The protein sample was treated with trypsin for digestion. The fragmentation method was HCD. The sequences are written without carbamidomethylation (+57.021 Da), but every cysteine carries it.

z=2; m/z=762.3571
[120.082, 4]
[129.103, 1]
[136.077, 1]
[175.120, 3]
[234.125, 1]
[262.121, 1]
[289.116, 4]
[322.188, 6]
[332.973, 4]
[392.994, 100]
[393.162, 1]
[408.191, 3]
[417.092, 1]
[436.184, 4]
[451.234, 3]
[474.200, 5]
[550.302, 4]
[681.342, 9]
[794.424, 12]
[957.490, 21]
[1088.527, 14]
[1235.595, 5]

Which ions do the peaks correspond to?
y1	175.12
y2	322.19
y3	451.23
y4	550.30
y5	681.34
y6	794.42
y7	957.49
y8	1088.53
y9	1235.60
b3	289.12
b4	436.18
a4	408.19
int. NF-CO	234.13
int. NF	262.12
int. NFM	393.16
imm. F	120.08
imm. Y	136.08

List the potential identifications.
SSNFMYLMVEFR - 99%

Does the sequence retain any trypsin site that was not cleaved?
There are none.

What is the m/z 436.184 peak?
m/z: 436.184 | Ion: b4 | Description: the first 4 residues (SSNF), charge 1+

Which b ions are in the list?
b3 and b4.

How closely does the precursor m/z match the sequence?
Computed m/z 762.3547, giving +3.1 ppm error.